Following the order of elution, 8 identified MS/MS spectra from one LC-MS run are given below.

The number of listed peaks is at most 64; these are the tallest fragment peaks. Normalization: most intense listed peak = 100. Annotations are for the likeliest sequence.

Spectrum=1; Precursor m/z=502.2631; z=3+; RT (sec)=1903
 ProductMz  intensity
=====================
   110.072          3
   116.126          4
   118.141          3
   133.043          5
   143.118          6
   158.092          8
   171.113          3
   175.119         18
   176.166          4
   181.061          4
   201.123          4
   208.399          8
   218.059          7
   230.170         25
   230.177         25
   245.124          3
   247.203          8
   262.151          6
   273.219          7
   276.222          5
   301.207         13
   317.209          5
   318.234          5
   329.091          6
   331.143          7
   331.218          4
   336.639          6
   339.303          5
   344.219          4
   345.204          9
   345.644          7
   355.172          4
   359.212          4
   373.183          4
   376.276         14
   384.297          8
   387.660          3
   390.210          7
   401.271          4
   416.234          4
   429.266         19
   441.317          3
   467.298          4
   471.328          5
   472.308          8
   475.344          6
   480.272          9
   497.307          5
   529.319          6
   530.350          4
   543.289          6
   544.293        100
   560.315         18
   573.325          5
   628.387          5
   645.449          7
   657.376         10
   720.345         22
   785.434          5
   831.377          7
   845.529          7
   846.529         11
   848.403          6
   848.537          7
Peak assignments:
175.119 y1 +R
262.151 y2 +S
390.210 y3 +Q
560.315 y5 +GL
720.345 y6 +C(cam)
848.403 y7 +Q
301.207 b1 +(tmt)-A
429.266 b2 +Q
544.293 b3 +D
657.376 b4 +I
785.434 b5 +Q
158.092 y1-NH3
245.124 y2-NH3
373.183 y3-NH3
543.289 y5-NH3
831.377 y7-NH3
401.271 a2
143.118 internal-GL-CO
171.113 internal-GL
218.059 internal-C(cam)G
331.143 internal-C(cam)GL
133.043 immonium C(cam)
230.170 intact tag
First choice: (tmt)-AQDIQC(cam)GLQSR (confident)
Chemical formula: C58[13C]4H106N19[15N]O21S
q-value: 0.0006
Measured neutral mass: 1503.767 Da

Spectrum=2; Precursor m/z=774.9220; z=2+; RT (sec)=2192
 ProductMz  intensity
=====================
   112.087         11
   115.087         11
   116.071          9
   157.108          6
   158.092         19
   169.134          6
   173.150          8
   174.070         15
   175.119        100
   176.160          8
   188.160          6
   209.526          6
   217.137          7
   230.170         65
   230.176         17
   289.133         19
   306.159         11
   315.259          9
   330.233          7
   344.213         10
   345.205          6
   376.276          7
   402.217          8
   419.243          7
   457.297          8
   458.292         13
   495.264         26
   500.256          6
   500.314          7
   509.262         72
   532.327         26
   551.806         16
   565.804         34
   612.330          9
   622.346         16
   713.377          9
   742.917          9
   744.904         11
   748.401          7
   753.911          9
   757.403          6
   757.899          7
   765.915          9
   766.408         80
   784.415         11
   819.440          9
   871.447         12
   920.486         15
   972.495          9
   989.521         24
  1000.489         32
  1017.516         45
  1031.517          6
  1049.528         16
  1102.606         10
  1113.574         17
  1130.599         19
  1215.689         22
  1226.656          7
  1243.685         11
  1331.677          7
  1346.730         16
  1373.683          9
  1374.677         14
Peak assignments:
175.119 y1 +R
306.159 y2 +M
419.243 y3 +L
532.327 y4 +L
748.401 y6 +SE
819.440 y7 +A
920.486 y8 +T
1049.528 y9 +E
344.213 b1 +(tmt)-N
500.314 b2 +R
1017.516 b7
509.262 b7++
1130.599 b8 +L
565.804 b8++
1243.685 b9 +L
622.346 b9++
157.108 y1-H2O
158.092 y1-NH3
289.133 y2-NH3
402.217 y3-NH3
1031.517 y9-H2O
612.330 b3-NH3
713.377 b4-NH3
784.415 b5-NH3
871.447 b6-NH3
1000.489 b7-NH3
500.256 b7-H2O++
1113.574 b8-NH3
1226.656 b9-NH3
989.521 a7
1102.606 a8
1215.689 a9
765.915 precursor-H2O++
766.408 precursor-NH3++
112.087 immonium R-NH3
230.170 intact tag
First choice: (tmt)-NRETASELLMR (confident)
Chemical formula: C61[13C]4H114N19[15N]O21S
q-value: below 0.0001
Measured neutral mass: 1547.829 Da

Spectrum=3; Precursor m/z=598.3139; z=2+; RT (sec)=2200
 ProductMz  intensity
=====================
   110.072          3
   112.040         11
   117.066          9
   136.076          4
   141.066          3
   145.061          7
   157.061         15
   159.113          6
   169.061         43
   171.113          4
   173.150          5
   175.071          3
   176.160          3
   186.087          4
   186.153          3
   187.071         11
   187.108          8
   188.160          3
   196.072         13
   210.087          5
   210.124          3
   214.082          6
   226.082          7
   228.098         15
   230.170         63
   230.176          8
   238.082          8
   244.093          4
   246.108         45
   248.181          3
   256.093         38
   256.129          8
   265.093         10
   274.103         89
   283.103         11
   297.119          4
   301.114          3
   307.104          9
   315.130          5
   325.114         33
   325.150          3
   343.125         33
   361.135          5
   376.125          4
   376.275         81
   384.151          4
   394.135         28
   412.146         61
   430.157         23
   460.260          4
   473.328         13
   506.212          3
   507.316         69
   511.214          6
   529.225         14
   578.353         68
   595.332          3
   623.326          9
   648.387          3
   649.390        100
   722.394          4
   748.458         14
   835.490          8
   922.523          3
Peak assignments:
376.275 y1 +K(tmt)
507.316 y2 +M
578.353 y3 +A
649.390 y4 +A
748.458 y5 +V
835.490 y6 +S
922.523 y7 +S
187.071 b2 +(ac)-SG
274.103 b3 +S
361.135 b4 +S
169.061 b2-H2O
256.093 b3-H2O
343.125 b4-H2O
430.157 b5-H2O
529.225 b6-H2O
246.108 a3
117.066 internal-GS-CO
145.061 internal-GS
157.061 internal-SS-H2O
159.113 internal-SV-CO
171.113 internal-VA
175.071 internal-SS
187.108 internal-SV
230.170 intact tag
First choice: (ac)-SGSSSVAAMK(tmt) (confident)
Chemical formula: C46[13C]4H87N12[15N]O18S
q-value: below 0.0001
Measured neutral mass: 1194.613 Da

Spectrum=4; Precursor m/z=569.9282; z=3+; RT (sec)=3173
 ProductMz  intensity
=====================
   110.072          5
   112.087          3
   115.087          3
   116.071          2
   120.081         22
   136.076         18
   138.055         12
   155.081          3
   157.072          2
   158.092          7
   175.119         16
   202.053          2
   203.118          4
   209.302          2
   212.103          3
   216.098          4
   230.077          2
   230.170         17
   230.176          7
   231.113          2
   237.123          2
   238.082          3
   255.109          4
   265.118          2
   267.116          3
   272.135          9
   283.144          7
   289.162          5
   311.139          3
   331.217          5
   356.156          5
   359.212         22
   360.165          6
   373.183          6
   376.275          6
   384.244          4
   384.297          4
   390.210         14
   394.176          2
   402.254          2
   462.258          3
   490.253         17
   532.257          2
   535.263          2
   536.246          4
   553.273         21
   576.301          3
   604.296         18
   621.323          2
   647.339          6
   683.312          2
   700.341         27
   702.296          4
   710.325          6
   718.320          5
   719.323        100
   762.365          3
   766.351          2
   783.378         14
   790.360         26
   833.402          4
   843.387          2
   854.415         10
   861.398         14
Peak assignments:
175.119 y1 +R
289.162 y2 +N
390.210 y3 +T
553.273 y4 +Y
700.341 y5 +F
359.212 b1 +(tmt)-E
490.253 b2 +M
604.296 b3 +N
719.323 b4 +D
790.360 b5 +A
861.398 b6 +A
158.092 y1-NH3
272.135 y2-NH3
373.183 y3-NH3
535.263 y4-H2O
536.246 y4-NH3
683.312 y5-NH3
783.378 y6-CH4SO
854.415 y7-CH4SO
702.296 b4-NH3
843.387 b6-H2O
331.217 a1
462.258 a2
576.301 a3
762.365 a5
833.402 a6
216.098 internal-TN
230.077 internal-ND
237.123 internal-YT-CO
265.118 internal-YT
283.144 internal-FY-CO
311.139 internal-FY
112.087 immonium R-NH3
120.081 immonium F
136.076 immonium Y
230.170 intact tag
First choice: (tmt)-EMNDAAM(ox)FYTNR (confident)
Chemical formula: C69[13C]4H111N18[15N]O24S2
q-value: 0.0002
Measured neutral mass: 1706.763 Da

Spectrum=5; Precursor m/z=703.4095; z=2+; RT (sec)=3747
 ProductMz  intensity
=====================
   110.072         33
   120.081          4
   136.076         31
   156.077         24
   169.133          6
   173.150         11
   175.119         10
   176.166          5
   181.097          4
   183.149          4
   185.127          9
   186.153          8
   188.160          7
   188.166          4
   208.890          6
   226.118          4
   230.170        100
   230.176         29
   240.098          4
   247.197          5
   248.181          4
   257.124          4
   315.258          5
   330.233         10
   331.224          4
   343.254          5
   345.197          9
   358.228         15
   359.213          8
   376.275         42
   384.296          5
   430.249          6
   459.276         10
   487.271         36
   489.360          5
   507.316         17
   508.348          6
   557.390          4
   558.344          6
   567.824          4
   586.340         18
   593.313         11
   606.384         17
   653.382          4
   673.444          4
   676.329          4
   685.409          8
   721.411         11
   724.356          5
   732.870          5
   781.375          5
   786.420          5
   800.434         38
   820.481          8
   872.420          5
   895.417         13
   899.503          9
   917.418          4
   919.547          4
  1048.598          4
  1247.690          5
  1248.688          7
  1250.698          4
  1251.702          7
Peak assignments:
376.275 y1 +K(tmt)
507.316 y2 +M
606.384 y3 +V
721.411 y4 +D
820.481 y5 +V
919.547 y6 +V
1048.598 y7 +E
358.228 b1 +(tmt)-Q
487.271 b2 +E
586.340 b3 +V
685.409 b4 +V
800.434 b5 +D
899.503 b6 +V
330.233 a1
459.276 a2
558.344 a3
230.170 intact tag
First choice: (tmt)-QEVVDVMK(tmt) (confident)
Chemical formula: C56[13C]8H110N12[15N]2O18S
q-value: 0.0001
Measured neutral mass: 1404.804 Da

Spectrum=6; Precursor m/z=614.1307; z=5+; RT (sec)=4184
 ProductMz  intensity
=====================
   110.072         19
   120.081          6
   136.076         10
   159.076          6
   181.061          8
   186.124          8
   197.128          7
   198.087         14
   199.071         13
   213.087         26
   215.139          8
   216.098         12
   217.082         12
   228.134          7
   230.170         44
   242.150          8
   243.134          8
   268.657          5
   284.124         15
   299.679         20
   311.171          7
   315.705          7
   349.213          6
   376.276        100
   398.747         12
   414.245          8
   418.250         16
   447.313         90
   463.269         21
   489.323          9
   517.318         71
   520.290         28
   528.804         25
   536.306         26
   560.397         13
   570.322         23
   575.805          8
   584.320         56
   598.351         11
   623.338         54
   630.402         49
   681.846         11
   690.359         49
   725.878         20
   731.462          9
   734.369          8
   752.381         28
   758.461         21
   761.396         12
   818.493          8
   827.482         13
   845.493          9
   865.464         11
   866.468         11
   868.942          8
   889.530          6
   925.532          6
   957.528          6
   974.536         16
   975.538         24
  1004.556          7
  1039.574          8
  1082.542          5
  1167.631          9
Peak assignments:
376.276 y1 +K(tmt)
447.313 y2 +A
560.397 y3 +L
731.462 y5 +GN
818.493 y6 +S
889.530 y7 +A
1004.556 y8 +D
598.351 b3 +(tmt)-RPD
299.679 b3++
349.213 b4++ +V
398.747 b5++ +V
925.532 b6 +E
463.269 b6++
1039.574 b7 +N
520.290 b7++
1167.631 b8 +Q
584.320 b8++
690.359 b10++ +PD
725.878 b11++ +A
761.396 b12++ +A
868.942 b14++ +SQ
575.805 b8-NH3++
681.846 b10-NH3++
159.076 internal-AS
198.087 internal-SQ-H2O
213.087 internal-PD
216.098 internal-SQ
228.134 internal-LN
242.150 internal-QL
284.124 internal-PDA
230.170 intact tag
First choice: (tmt)-RPDVVENQPDAASQLNVDASGNLAK(tmt) (confident)
Chemical formula: C124[13C]8H218N36[15N]2O45
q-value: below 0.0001
Measured neutral mass: 3065.617 Da

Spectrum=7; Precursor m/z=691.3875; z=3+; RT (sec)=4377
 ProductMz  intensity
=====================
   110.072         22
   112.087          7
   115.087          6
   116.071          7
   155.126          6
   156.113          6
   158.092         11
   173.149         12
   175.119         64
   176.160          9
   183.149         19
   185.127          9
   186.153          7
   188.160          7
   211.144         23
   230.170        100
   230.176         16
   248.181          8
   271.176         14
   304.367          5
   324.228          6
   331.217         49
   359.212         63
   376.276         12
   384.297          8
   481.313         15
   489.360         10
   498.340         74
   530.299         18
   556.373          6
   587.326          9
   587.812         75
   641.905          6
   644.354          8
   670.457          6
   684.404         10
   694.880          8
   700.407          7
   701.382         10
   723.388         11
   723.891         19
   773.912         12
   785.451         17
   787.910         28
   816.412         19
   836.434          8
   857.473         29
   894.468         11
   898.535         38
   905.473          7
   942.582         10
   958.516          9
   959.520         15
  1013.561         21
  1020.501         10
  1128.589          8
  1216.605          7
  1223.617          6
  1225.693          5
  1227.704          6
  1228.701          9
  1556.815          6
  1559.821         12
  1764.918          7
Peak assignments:
175.119 y1 +R
498.340 y4 +PLI
684.404 y6 +GE
785.451 y7 +T
898.535 y8 +I
1013.561 y9 +D
1128.589 y10 +D
857.473 y13++ +PMK(tmt)
359.212 b1 +(tmt)-E
530.299 b5++
587.812 b6++ +D
644.354 b7++ +I
694.880 b8++ +T
723.388 b9++ +G
787.910 b10++ +E
836.434 b11++ +P
158.092 y1-NH3
271.176 y2-NH3
481.313 y4-NH3
1556.815 b10-H2O
331.217 a1
183.149 internal-PL-CO
211.144 internal-PL
324.228 internal-PLI
701.382 internal-PMK(tmt)D
816.412 internal-PMK(tmt)DD
112.087 immonium R-NH3
230.170 intact tag
First choice: (tmt)-EPMK(tmt)DDITGEPLIR (confident)
Chemical formula: C85[13C]8H156N20[15N]2O28S
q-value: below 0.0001
Measured neutral mass: 2071.141 Da

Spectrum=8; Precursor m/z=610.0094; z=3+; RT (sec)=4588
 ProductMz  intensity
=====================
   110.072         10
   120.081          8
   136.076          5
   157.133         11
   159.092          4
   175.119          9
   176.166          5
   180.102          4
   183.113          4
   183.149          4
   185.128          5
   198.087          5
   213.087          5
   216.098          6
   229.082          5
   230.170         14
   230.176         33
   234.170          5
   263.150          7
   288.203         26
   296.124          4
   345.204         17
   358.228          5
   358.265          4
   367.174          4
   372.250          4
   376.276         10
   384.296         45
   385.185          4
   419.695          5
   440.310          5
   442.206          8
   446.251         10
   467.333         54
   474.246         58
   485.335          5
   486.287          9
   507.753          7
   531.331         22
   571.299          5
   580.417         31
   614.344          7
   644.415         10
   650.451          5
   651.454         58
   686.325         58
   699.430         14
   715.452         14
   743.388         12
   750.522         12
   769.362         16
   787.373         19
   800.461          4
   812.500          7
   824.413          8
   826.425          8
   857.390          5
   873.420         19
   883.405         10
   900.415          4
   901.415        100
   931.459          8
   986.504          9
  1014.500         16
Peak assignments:
175.119 y1 +R
288.203 y2 +L
800.461 y7
358.228 b1 +(tmt)-Q
486.287 b2 +Q
614.344 b3 +Q
743.388 b4 +E
826.425 b5-H2O
230.170 intact tag
First choice: (tmt)-QQQETLAIQVGDLR (probable)
Chemical formula: C75[13C]4H135N22[15N]O26
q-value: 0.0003
Measured neutral mass: 1827.006 Da

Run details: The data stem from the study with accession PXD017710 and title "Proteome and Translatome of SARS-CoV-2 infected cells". The sample analysed here came from Homo sapiens. Sample conditions: run type: fraction series; material: cells; fraction: 3. Peptides were generated by digestion with trypsin. Acquisition details: instrument Q Exactive HF, fragmentation HCD.